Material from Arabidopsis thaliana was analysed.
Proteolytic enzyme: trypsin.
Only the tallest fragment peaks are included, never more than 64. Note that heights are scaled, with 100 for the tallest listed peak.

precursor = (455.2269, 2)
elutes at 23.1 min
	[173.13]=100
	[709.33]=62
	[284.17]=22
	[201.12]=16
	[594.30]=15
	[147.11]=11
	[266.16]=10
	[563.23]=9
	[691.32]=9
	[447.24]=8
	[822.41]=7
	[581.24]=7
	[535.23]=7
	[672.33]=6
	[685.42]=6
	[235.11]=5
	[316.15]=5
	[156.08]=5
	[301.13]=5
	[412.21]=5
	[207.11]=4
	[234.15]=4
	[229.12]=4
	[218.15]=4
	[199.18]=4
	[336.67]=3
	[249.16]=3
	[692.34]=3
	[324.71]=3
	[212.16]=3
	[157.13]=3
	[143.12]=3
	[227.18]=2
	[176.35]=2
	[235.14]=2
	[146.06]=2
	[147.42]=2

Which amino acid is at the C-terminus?
That is lysine (K).

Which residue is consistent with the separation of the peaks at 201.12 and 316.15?
Delta = 115.03; match: aspartate (D) (residue mass 115.03).

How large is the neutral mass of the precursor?
Neutral mass: 908.439 Da; formula: (m/z − 1.00728) × 2.

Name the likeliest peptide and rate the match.
SLDFYHK (confidence 0.99)

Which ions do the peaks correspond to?
y1 147.11 | a2 173.13 | b2 201.12 | internal-LD 229.12 | y2-H2O 266.16 | y2 284.17 | internal-YH 301.13 | b3 316.15 | y3 447.24 | internal-DFYH 563.23 | y4 594.30 | y5-H2O 691.32 | y5 709.33 | y6 822.41

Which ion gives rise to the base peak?
m/z 173.13 is labelled a2, which refers to the first 2 residues (SL), charge 1+, minus CO.